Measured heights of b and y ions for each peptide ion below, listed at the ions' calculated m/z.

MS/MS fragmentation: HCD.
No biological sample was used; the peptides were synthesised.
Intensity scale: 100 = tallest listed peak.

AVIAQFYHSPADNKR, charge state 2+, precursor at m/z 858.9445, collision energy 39
171.113 68 b2
175.119 59 y1
284.197 75 b3
303.214 14 y2
355.234 30 b4
417.257 100 y3
462.736 5 y8^2
483.293 5 b5
532.284 8 y4
544.268 6 y9^2
603.321 5 y5
630.361 7 b6
700.374 78 y6
717.350 4 y12^2
773.892 3 y13^2
787.406 82 y7
924.465 63 y8
1017.515 2 b9
1087.528 50 y9
1234.596 37 y10
1362.655 13 y11
1433.692 19 y12
1546.776 5 y13

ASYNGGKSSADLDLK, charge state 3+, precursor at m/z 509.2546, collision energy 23
147.113 3 y1
159.076 25 b2
260.197 18 y2
436.183 4 b4
488.308 4 y4
517.280 4 y10^2
545.791 32 y11^2
602.812 64 y12^2
633.784 6 b13^2
674.372 6 y6
684.344 100 y13^2
727.860 50 y14^2
761.404 3 y7
848.436 4 y8

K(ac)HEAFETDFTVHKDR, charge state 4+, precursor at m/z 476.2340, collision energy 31
175.119 38 y1
254.629 4 b4^2
278.154 20 y4^2
290.146 11 y2
308.172 44 b2
327.688 6 y5^2
378.212 23 y6^2
418.241 23 y3
437.214 42 b3
451.746 50 y7^2
508.251 100 b4
509.259 77 y8^2
555.300 68 y4
559.783 61 y9^2
624.304 22 y10^2
654.368 31 y5
655.320 48 b5
755.416 31 y6
784.362 17 b6
902.484 11 y7

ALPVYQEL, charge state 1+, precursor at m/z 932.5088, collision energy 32
132.102 24 y1
185.128 12 b2
261.145 11 y2
282.181 61 b3
381.250 39 b4
389.203 19 y3
544.313 28 b5
552.266 21 y4
672.372 8 b6
748.388 100 y6
801.414 14 b7

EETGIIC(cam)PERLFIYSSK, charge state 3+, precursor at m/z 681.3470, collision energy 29
147.113 3 y1
234.145 5 y2
259.092 9 b2
321.177 6 y3
484.240 18 y4
530.246 1 b5
571.814 1 y9^2
597.324 3 y5
620.340 25 y10^2
700.356 58 y11^2
744.393 2 y6
756.898 100 y12^2
813.440 14 y13^2
841.950 34 y14^2
892.474 39 y15^2
956.995 2 y16^2
1239.673 6 y10
1399.704 1 y11

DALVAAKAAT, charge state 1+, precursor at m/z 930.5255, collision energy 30
187.071 11 b2
300.155 94 b3
390.235 47 y4
399.224 69 b4
461.272 27 y5
470.261 79 b5
532.309 22 y6
541.298 60 b6
631.377 6 y7
669.393 11 b7
740.430 100 b8
811.467 54 b9

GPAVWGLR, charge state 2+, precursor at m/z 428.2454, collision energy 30
155.081 11 b2
175.119 13 y1
226.119 15 b3
288.203 10 y2
325.187 3 b4
345.224 7 y3
399.735 4 y7^2
531.304 100 y4
630.372 15 y5
701.409 20 y6

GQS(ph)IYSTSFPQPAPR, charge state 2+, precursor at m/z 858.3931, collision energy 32
175.119 5 y1
186.087 13 b2
272.172 18 y2
353.086 11 b3
440.262 41 y4
568.320 3 y5
665.373 97 y6
812.441 35 y7
899.473 48 y8
1000.521 39 y9
1087.553 100 y10
1250.616 89 y11
1363.700 13 y12

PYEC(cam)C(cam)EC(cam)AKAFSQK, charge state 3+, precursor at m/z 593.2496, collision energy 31
147.113 60 y1
261.123 38 b2
275.171 10 y2
354.706 5 y6^2
362.203 21 y3
390.166 16 b3
470.239 11 y8^2
509.272 17 y4
550.197 7 b4
580.309 32 y5
614.776 18 y10^2
635.238 11 b10^2
694.791 52 y11^2
708.404 16 y6
710.227 5 b5
759.313 96 y12^2
779.441 14 y7
839.270 7 b6
840.844 100 y13^2
939.472 17 y8
999.300 7 b7
1068.514 11 y9
1070.338 8 b8
1228.545 8 y10

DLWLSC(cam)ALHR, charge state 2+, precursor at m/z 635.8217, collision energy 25
175.119 14 y1
229.118 13 b2
312.178 15 y2
415.198 64 b3
425.262 6 y3
428.727 7 y7^2
496.299 8 y4
521.766 100 y8^2
528.282 15 b4
578.308 15 y9^2
615.314 7 b5
656.330 23 y5
743.362 99 y6
846.381 6 b7
856.446 65 y7
959.466 3 b8
1042.525 20 y8
1096.524 9 b9

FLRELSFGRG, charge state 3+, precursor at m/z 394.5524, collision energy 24
218.619 10 y4^2
261.160 4 b2
262.135 10 y5^2
273.655 7 b4^2
289.162 44 y3
330.197 5 b5^2
373.713 6 b6^2
417.261 3 b3
436.230 67 y4
461.249 64 y8^2
517.791 100 y9^2
523.262 65 y5
546.303 17 b4
636.346 2 y6
659.388 17 b5
746.420 13 b6
765.389 1 y7

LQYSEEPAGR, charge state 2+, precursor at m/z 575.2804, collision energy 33
175.119 2 y1
232.140 2 y2
242.150 46 b2
400.230 32 y4
405.213 3 b3
529.273 14 y5
658.315 11 y6
745.348 38 y7
908.411 100 y8
1036.469 2 y9